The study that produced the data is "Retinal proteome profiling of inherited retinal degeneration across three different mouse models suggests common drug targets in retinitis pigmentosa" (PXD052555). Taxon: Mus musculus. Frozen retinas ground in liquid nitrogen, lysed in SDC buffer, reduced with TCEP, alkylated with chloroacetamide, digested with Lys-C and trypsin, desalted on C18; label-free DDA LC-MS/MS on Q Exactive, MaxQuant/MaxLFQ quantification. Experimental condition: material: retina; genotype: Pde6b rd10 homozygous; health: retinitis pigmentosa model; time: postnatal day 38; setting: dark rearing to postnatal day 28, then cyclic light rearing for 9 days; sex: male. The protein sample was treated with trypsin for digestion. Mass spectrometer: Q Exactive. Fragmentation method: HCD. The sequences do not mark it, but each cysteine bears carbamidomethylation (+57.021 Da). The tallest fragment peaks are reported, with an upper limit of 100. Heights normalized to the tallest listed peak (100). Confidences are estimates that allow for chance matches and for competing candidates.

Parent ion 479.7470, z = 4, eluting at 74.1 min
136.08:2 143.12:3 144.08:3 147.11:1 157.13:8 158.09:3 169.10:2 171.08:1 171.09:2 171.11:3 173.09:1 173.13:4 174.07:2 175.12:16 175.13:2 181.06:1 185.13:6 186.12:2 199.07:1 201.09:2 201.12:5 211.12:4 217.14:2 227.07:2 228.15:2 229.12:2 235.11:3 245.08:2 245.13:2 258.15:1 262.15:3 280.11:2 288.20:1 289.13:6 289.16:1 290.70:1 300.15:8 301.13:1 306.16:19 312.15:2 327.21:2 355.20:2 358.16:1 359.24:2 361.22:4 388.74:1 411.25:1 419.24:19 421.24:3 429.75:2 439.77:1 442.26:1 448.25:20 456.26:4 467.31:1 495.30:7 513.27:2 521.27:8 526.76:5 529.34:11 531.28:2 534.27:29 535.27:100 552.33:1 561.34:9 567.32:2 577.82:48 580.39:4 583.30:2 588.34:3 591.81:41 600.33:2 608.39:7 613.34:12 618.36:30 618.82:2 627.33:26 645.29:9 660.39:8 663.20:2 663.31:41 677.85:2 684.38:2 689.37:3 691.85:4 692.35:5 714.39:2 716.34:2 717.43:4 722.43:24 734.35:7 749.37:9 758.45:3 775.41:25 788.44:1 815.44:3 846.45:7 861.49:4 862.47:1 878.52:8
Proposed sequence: ARVEVERDNLAEDIMR (prob. 0.99)
PTMs: none
Calculated monoisotopic mass: 1914.9582 Da
Precursor error: +0.4 ppm
Cleavages seen: 10 of 15
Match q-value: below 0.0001
Protein: Vimentin (Vim, P20152)
Protein positions: 169-184
Taxon: Mus musculus
Observed mass: 1914.959 Da
Order not shown by the fragments: A1-R2, V5-N9
Marked peaks: 535.27 = b9 2+; 591.81 = b10 2+; 663.31 = y5; 534.27 = y4; 627.33 = b11 2+; 419.24 = y3; 306.16 = y2; 175.12 = y1; 749.37 = b13 2+; 157.13 = int(LA-CO); 734.35 = y6; 289.13 = y2-NH3; 185.13 = int(LA); 201.12 = int(VE-CO); 692.35 = b12 2+ isotope; 526.76 = b9-NH3 2+; 691.85 = b12 2+; 211.12 = b2-NH3; 456.26 = b4; 158.09 = y1-NH3; 245.08 = int(ED); 618.82 = b11-NH3 2+; 327.21 = b3; 583.30 = b10-NH3 2+; 227.07 = int(ED-H2O); 716.34 = y6-H2O; 229.12 = int(VE); 228.15 = b2; 201.09 = int(AE); 358.16 = int(EVE); 173.09 = int(AE-CO)